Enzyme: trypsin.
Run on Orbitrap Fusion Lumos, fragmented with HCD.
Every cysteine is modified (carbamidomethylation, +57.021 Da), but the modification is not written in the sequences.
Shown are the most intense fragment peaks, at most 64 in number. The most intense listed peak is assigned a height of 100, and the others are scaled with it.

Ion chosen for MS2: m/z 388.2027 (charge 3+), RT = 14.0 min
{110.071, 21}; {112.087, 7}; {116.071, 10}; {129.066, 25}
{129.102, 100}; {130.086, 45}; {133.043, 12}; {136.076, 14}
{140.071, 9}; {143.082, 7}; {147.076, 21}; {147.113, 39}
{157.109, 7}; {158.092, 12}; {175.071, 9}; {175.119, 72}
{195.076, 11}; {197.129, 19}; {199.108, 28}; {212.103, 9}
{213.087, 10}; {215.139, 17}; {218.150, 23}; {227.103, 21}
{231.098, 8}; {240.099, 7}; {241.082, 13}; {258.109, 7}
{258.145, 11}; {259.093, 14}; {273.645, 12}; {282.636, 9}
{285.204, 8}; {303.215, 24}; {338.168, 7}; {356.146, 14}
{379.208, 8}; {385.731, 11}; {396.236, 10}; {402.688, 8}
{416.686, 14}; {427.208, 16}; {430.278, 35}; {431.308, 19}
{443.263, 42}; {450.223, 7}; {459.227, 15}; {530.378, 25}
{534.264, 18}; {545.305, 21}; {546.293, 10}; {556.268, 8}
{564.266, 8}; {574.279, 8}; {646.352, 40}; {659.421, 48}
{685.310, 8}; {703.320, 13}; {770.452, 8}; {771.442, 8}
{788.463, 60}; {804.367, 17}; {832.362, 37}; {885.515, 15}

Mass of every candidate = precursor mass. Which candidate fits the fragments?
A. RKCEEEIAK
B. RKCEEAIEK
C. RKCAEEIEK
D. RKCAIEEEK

A fits best. Compare the matched b and y ions: 7 for A, 4 for B, 2 for C and 2 for D.

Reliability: very high
Interpreted peaks: y1 at 147.113 | y2 at 218.150 | b2 at 285.204 | b4 at 574.279 | b5 at 703.320 | b6 at 832.362 | b6^2 at 416.686 | y1-H2O at 129.102 | y1-NH3 at 130.086 | b4-H2O at 556.268 | b5-H2O at 685.310 | a6 at 804.367 | Imm-R-NH3 at 112.087 | Imm-C(cam) at 133.043
Looks chimeric with: SSTPEEVKKR, charge 3, m/z 387.55; its peaks: b2 at 175.071 | y1 at 175.119 | y2 at 303.215 | y3 at 431.308 | y4 at 530.378 | y5 at 659.421 | y6 at 788.463 | y7 at 885.515